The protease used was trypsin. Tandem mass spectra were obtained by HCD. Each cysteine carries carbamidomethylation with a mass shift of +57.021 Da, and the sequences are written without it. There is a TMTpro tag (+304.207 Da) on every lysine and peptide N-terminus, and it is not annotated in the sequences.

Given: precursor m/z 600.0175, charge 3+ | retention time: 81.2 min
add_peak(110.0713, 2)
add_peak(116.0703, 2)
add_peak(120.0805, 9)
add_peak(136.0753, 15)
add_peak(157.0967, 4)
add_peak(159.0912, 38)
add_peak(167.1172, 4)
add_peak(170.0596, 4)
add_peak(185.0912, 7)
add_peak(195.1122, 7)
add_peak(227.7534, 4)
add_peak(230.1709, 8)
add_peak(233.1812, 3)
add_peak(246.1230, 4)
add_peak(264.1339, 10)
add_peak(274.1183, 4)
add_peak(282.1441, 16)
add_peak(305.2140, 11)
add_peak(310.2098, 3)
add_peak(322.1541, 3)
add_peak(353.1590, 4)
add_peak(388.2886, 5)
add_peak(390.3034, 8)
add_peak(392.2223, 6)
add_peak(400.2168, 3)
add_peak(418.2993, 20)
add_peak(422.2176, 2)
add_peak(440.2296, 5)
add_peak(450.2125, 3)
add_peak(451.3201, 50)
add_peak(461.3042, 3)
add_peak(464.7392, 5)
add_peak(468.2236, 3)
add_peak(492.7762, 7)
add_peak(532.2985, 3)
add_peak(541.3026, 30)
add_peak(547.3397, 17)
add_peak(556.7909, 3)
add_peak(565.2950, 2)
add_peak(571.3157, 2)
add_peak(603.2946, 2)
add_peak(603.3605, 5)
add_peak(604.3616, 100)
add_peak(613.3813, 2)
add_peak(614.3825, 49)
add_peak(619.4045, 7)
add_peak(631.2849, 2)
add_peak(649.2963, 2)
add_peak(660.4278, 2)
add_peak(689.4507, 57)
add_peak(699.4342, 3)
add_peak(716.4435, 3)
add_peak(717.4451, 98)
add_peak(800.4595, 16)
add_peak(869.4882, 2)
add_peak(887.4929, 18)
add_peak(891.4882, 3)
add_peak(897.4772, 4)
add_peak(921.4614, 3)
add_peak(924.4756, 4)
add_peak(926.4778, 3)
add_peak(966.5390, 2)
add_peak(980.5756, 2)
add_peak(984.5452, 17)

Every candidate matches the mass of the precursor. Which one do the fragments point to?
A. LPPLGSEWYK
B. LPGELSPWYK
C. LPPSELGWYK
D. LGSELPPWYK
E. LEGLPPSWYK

Answer: E (LEGLPPSWYK).

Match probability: 99%
Ions assigned:
451.32 y(1)
614.38 y(2)
800.46 y(3)
887.49 y(4)
984.55 y(5)
492.78 y(5)^2+
541.30 y(6)^2+
418.30 b(1)
547.34 b(2)
604.36 b(3)
717.45 b(4)
392.22 y(3)-17^2+
869.49 y(4)-18
966.54 y(5)-18
532.30 y(6)-18^2+
699.43 b(4)-18
980.58 b(7)-18
390.30 a(1)
689.45 a(4)
157.10 internal PS-28
167.12 internal PP-28
185.09 internal PS
195.11 internal PP
246.12 internal SW-28
264.13 internal PPS-18
274.12 internal SW
282.14 internal PPS
468.22 internal PPSW
631.28 internal PPSWY
136.08 Y immonium
159.09 W immonium
305.21 cleaved tag